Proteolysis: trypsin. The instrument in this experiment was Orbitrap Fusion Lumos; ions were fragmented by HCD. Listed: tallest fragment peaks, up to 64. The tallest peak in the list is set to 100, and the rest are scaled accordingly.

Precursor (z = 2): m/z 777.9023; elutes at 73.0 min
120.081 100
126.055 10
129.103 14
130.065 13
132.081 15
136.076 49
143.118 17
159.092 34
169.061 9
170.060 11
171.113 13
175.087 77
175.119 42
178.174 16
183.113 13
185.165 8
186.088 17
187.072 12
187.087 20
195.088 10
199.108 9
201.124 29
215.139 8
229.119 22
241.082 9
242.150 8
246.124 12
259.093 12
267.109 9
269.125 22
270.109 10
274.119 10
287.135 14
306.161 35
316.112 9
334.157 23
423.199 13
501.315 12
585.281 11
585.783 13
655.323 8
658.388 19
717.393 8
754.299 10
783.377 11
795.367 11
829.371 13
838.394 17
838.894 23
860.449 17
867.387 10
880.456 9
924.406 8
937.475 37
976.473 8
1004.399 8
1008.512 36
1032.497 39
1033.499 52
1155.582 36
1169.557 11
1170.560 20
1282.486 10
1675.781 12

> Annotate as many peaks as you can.
y1 +R: 175.119
y4 +NLV: 501.315
y6 +TD: 717.393
y7 +Y: 880.456
y8 +G: 937.475
y9 +A: 1008.512
y10 +F: 1155.582
b2 +GQ: 186.088
b3 +T: 287.135
b2-NH3: 169.061
b3-H2O: 269.125
b3-NH3: 270.109
imm. F: 120.081
imm. Y: 136.076

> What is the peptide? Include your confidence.
GQTLFAGYTDNLVR
Est. probability: 99%
Not ruled out: n/a

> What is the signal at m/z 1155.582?
The m/z 1155.582 peak is y10, meaning the last 10 residues (FAGYTDNLVR), charge 1+.

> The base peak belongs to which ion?
The identity of the m/z 120.081 peak is imm. F: the immonium ion of phenylalanine.